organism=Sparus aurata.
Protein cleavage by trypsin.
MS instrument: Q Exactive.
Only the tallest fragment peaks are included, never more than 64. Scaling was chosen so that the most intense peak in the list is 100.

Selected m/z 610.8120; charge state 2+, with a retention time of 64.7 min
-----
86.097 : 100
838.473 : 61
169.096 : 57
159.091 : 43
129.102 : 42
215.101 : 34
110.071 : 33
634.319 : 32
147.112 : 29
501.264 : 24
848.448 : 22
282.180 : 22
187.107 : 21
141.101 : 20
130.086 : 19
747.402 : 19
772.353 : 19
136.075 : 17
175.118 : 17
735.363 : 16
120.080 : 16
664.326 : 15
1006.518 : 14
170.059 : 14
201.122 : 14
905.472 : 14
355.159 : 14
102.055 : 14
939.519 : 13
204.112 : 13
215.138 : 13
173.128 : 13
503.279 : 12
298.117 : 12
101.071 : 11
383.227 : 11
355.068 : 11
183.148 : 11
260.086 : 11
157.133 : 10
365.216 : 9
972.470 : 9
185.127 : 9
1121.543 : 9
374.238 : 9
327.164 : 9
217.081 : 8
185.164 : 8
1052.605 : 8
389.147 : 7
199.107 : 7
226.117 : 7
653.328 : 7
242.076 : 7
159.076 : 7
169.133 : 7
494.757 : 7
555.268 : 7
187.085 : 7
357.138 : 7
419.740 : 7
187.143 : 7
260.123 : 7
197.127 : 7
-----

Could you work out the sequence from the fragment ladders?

Taking the precursor at m/z 610.8120 with its charge of 2+, we get a neutral mass of 1219.609 Da.

Starting from water plus a proton (19.018), the y series reads from the C-terminus:
y1 147.112: +128.094 = K
y3 374.238: +227.126 = a gap (could be A + R, or L/I + N, or Q + V, in either order)
y4 503.279: +129.041 = E
y5 634.319: +131.040 = M
y6 747.402: +113.083 = L/I
y7 848.448: +101.046 = T
y8 905.472: +57.024 = G
y9 1006.518: +101.046 = T
y10 1121.543: +115.025 = D
From the final y ion to the whole peptide (MH+): 99.07 = V

From these steps alone: VDTGTLME(227.126 Da)K. Read L as L or I.

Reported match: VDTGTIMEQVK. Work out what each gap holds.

- QV: calculated 227.127, observed 227.126
Peptide mass: 1219.612 Da (calculated).

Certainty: near certain, 99%
Peaks accounted for: 86.097 [Imm-L/I], 101.071 [Imm-Q], 102.055 [Imm-E], 129.102 [y1-H2O], 130.086 [y1-NH3], 147.112 [y1], 187.107 [a2], 215.101 [b2], 260.123 [internal TGT], 355.159 [b4-H2O], 374.238 [y3], 389.147 [internal MEQ], 494.757 [y9-H2O^2+], 503.279 [y4], 634.319 [y5], 747.402 [y6], 848.448 [y7], 905.472 [y8], 1006.518 [y9], 1121.543 [y10]